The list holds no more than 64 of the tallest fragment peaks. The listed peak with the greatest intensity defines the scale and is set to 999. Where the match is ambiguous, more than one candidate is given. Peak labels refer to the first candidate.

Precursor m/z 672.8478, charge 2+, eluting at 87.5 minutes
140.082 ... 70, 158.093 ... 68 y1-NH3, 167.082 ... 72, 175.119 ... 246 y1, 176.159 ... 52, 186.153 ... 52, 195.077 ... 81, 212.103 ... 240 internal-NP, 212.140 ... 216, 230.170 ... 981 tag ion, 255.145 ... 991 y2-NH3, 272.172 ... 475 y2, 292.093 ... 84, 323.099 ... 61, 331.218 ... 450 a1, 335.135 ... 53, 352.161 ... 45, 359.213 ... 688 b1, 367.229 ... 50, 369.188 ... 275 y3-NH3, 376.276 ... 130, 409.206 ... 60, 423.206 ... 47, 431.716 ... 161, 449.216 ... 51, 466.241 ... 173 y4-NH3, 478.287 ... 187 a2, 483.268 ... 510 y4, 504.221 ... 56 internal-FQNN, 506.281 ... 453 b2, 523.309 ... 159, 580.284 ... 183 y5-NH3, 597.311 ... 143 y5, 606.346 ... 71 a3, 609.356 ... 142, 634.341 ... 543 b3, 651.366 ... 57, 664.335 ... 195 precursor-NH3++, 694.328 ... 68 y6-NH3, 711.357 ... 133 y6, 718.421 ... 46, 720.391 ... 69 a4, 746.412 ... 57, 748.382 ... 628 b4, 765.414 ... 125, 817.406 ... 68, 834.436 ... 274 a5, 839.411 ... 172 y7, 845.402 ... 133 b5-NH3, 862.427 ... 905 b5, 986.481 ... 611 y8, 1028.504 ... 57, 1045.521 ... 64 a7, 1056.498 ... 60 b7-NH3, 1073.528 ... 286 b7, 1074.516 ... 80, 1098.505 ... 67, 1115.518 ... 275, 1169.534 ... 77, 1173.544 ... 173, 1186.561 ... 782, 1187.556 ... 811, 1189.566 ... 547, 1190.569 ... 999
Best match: (+229.16)-EFQNNPNPR (99%)
Calculated mass: 1343.6785 Da
Mass error: +1.9 ppm
Intensity explained: 64%
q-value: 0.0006
Protein's organism: Homo sapiens

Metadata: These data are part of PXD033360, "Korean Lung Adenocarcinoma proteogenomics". The biological source of the sample is Homo sapiens. Sample details: material: lung tissue; clinical group: never-smoker lung adenocarcinoma without EGFR or ALK alteration; extract: tryptic peptides, high-pH reversed-phase fraction, global proteome; fraction: 23. Cleaved with trypsin. Tandem mass spectra were obtained on Q Exactive by means of HCD fragmentation.